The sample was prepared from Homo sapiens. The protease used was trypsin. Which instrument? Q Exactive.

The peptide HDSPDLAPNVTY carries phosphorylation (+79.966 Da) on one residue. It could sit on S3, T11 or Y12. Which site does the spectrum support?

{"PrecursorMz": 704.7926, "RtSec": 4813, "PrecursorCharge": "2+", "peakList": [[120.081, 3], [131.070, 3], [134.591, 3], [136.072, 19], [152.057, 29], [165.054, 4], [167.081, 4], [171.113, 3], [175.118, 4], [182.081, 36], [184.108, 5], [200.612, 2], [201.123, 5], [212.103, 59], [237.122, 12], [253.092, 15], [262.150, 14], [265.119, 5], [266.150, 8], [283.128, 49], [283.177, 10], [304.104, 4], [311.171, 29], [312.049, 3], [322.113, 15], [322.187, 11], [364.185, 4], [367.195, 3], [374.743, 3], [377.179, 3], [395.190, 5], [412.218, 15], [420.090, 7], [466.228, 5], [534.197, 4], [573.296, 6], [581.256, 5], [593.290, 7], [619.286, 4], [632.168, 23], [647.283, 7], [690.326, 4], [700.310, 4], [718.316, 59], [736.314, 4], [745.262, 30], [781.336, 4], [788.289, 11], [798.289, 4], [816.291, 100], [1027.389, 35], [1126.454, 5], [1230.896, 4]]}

The fragment evidence, y2 at 283.128, b7 at 816.291 and b9 at 1027.389, agrees with S3 but not with T11. When tested against y1 at 182.081, y2 at 283.128 and b7 at 816.291, the placement at S3 holds and the placement at Y12 does not. HDS[+79.9663]PDLAPNVTY, with S3 as the site.

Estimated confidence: 0.99
Fragment assignments: 182.081 y1, 184.108 int PN-CO, 201.123 int VT, 212.103 int PN, 253.092 b2, 265.119 y2-H2O, 283.128 y2, 311.171 int PNV, 322.113 b3-H3PO4, 364.185 y3-H2O, 412.218 int PNVT, 420.090 b3, 534.197 b5-H3PO4, 593.290 y5, 632.168 b5, 647.283 b6-H3PO4, 718.316 b7-H3PO4, 816.291 b7, 1027.389 b9, 1126.454 b10